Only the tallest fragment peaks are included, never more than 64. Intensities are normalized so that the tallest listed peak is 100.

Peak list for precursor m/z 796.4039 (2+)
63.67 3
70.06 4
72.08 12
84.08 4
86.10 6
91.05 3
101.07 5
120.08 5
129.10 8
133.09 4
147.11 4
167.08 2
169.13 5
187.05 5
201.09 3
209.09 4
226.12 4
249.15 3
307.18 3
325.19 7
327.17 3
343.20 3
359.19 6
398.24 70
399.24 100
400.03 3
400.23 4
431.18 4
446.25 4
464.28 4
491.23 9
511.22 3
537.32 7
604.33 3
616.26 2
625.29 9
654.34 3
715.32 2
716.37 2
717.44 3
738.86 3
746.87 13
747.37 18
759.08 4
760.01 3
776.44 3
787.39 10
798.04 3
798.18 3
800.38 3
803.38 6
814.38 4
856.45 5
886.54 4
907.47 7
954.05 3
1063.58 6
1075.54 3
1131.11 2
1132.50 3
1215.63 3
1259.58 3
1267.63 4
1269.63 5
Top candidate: VPQTCWVAGWGFLK
Confidence in the match: medium, 70%
Other candidates: none of these - very low, 30%
Ion assignments:
63.67 3 ?
70.06 4 imm P
72.08 12 imm V
84.08 4 imm K-17
86.10 6 imm L/I
91.05 3 ?
101.07 5 imm Q
120.08 5 imm F
129.10 8 y(1)-18
133.09 4 ?
147.11 4 y(1)
167.08 2 ?
169.13 5 a(2)
187.05 5 ?
201.09 3 ?
209.09 4 ?
226.12 4 ?
249.15 3 ?
307.18 3 b(3)-18
325.19 7 b(3)
327.17 3 ?
343.20 3 ?
359.19 6 ?
398.24 70 ?
399.24 100 ?
400.03 3 ?
400.23 4 ?
431.18 4 ?
446.25 4 ?
464.28 4 y(4)
491.23 9 ?
511.22 3 ?
537.32 7 ?
604.33 3 ?
616.26 2 ?
625.29 9 ?
654.34 3 ?
715.32 2 b(6)
716.37 2 ?
717.44 3 ?
738.86 3 ?
746.87 13 y(13)^2+
747.37 18 y(13)^2+ iso1
759.08 4 ?
760.01 3 ?
776.44 3 ?
787.39 10 precursor-18^2+
798.04 3 ?
798.18 3 ?
800.38 3 ?
803.38 6 ?
814.38 4 b(7)
856.45 5 ?
886.54 4 ?
907.47 7 ?
954.05 3 ?
1063.58 6 y(9)
1075.54 3 ?
1131.11 2 ?
1132.50 3 ?
1215.63 3 ?
1259.58 3 ?
1267.63 4 y(11)
1269.63 5 ?

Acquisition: Proteins were digested with trypsin. The spectra were recorded with CID fragmentation.